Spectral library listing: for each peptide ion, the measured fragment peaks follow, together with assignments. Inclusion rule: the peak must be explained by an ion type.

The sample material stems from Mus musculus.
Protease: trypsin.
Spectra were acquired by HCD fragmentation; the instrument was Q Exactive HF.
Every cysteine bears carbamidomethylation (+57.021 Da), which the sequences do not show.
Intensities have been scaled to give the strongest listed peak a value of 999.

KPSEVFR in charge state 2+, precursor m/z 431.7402
120.080 | 63 immonium F
129.113 | 14 immonium R
157.096 | 29 internal-PS-CO
158.091 | 72 y1-NH3+
167.081 | 18 internal-PS-H2O
175.118 | 300 y1+
185.092 | 49 internal-PS
189.086 | 100 internal-SE-CO
208.143 | 12 b2-H2O+
209.127 | 62 b2-NH3+
217.081 | 14 internal-SE
226.154 | 53 b2+
296.123 | 38 internal-PSE-H2O
305.159 | 54 y2-NH3+
314.134 | 59 internal-PSE
322.186 | 30 y2+
367.694 | 137 y6++
404.228 | 13 y3-NH3+
413.199 | 54 internal-PSEV
421.254 | 110 y3+
422.734 | 13 parent-H2O++
423.229 | 57 parent-NH3++
532.286 | 17 y4-H2O+
550.295 | 99 y4+
619.320 | 15 y5-H2O+
637.327 | 386 y5+
716.369 | 43 y6-H2O+
717.353 | 39 y6-NH3+
734.379 | 999 y6+
Confidence: 99%

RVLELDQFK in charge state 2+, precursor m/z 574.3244
120.080 | 999 immonium F
129.102 | 577 y1-H2O+
130.086 | 438 y1-NH3+
147.112 | 538 y1+
201.123 | 31 internal-LD-CO
216.097 | 75 internal-DQ-CO
229.116 | 31 internal-LD
243.133 | 25 internal-LE
244.091 | 76 internal-DQ
276.134 | 20 internal-QF
276.169 | 69 y2-H2O+
294.180 | 396 y2+
369.260 | 37 b3+
404.229 | 109 y3-H2O+
405.212 | 188 y3-NH3+
422.237 | 89 y3+
470.309 | 21 a4+
481.272 | 29 b4-NH3+
498.301 | 278 b4+
537.266 | 28 y4+
565.813 | 40 parent-NH3++
583.386 | 34 a5+
611.385 | 169 b5+
709.386 | 72 b6-NH3+
726.411 | 929 b6+
826.473 | 77 a7+
837.447 | 58 b7-NH3+
854.468 | 449 b7+
973.536 | 211 y8-H2O+
1001.543 | 118 b8+
Confidence: 99%